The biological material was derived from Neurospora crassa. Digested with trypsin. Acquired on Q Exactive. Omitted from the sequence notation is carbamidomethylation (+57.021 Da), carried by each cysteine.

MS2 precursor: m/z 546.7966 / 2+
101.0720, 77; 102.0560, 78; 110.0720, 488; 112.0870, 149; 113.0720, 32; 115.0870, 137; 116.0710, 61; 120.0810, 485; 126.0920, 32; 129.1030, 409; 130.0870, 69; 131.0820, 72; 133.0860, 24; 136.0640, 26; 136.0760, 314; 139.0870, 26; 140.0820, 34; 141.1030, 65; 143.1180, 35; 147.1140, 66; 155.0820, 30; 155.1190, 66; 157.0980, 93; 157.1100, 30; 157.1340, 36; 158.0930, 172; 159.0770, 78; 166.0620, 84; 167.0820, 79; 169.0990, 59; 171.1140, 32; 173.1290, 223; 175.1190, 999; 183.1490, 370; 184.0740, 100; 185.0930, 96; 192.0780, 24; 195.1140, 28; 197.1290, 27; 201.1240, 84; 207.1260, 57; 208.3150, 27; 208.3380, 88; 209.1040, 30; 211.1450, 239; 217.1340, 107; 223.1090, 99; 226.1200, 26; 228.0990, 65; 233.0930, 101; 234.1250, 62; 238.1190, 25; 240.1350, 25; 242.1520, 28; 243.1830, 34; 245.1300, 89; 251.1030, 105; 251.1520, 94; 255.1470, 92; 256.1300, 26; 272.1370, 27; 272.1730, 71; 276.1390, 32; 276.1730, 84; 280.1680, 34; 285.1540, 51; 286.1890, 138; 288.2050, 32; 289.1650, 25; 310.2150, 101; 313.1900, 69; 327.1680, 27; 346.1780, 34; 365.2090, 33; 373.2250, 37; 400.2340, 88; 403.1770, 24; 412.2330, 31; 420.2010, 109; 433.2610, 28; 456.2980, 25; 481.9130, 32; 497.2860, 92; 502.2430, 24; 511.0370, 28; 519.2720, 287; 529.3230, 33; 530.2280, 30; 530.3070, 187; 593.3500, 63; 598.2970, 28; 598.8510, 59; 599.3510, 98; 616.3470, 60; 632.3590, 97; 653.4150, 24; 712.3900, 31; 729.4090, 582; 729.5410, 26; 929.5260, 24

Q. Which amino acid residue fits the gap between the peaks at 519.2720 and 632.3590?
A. The gap comes to 113.0870. The residue that fits is leucine or isoleucine (L/I), residue mass 113.0841.

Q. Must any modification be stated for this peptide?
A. None to report.

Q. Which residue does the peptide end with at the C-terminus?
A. Arginine, R.

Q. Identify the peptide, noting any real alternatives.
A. YSIPIVMGGR
How sure: secure

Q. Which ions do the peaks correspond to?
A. {"112.0870": "Imm-R-NH3", "136.0760": "Imm-Y", "157.1100": "y(1)-H2O", "158.0930": "y(1)-NH3", "175.1190": "y(1)", "223.1090": "a(2)", "233.0930": "b(2)-H2O", "251.1030": "b(2)", "272.1370": "y(3)-NH3", "289.1650": "y(3)", "310.2150": "int. PIV", "346.1780": "b(3)-H2O", "365.2090": "y(7)++", "403.1770": "y(4)-NH3", "420.2010": "y(4)", "502.2430": "y(5)-NH3", "519.2720": "y(5)", "632.3590": "y(6)", "712.3900": "y(7)-NH3", "729.4090": "y(7)", "929.5260": "y(9)"}